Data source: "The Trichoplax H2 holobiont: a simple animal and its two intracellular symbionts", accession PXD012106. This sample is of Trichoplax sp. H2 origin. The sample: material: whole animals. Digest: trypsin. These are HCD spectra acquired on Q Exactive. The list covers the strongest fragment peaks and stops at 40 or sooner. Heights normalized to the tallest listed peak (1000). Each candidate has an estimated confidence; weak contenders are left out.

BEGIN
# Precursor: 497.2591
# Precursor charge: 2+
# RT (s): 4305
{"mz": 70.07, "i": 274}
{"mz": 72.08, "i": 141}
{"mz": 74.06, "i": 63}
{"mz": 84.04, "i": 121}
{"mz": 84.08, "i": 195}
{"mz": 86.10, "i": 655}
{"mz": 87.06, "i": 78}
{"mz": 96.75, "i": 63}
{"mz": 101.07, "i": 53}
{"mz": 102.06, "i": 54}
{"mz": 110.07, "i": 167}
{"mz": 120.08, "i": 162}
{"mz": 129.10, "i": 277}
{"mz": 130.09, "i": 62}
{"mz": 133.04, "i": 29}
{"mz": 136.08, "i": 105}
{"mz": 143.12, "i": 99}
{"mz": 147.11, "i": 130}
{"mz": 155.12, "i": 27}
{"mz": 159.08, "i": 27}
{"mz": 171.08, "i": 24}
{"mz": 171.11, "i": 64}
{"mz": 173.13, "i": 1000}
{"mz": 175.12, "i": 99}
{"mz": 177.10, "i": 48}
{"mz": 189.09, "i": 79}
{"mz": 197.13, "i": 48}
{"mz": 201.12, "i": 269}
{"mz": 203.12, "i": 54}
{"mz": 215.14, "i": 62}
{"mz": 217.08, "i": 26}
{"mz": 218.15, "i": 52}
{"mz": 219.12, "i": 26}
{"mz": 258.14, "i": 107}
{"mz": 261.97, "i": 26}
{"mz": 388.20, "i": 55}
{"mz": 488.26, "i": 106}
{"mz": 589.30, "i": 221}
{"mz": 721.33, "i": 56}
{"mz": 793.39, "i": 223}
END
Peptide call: SLGFTGQQR, probability 99%
Modified residues: none; Calculated monoisotopic mass: 992.5039 Da; Explained intensity: 61%; Bonds covered: 5 of 8; Neutral mass: 992.504 Da; Residues the ladder does not order: S1-L2, G6-Q8
What each peak is: y1 175.12 | y4 488.26 | y5 589.30 | y7 793.39 | b2 201.12 | b3 258.14 | y7-H2O^2 388.20 | a2 173.13 | internal LG-CO 143.12 | internal TG 159.08 | internal LG 171.11 | Imm-T 74.06 | Imm-Q-NH3 84.04 | Imm-L/I 86.10 | Imm-Q 101.07 | Imm-F 120.08